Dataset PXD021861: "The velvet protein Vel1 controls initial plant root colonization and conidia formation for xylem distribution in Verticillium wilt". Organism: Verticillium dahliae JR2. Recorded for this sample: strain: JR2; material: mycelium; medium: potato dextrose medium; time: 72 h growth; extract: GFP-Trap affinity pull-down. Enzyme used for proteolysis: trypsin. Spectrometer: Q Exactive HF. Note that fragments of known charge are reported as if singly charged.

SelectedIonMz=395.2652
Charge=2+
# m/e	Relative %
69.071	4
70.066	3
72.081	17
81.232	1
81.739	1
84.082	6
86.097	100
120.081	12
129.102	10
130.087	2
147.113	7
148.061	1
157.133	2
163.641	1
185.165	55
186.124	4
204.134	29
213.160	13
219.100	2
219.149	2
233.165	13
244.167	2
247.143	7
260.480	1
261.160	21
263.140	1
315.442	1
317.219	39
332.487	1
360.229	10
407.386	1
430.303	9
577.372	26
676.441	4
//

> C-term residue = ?
Lysine (K).

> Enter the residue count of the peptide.
Length: 7 residues.

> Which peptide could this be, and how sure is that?
IVFLLGK (confidence 98%)

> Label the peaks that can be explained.
imm L/I	86.10
a2+	185.17
y3+	317.22
y2+	204.13
y5+	577.37
int FL	261.16
imm V	72.08
b2+	213.16
int FL-CO	233.17
imm F	120.08
y1-H2O+	129.10
b3+	360.23
y4+	430.30
int VF	247.14
y1+	147.11
imm K-NH3	84.08
y2-H2O+	186.12
y6+	676.44
int VF-CO	219.15
y1-NH3+	130.09

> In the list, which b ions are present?
b2 and b3.

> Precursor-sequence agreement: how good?
theoretical_mz=395.2653; error=-0.2 ppm.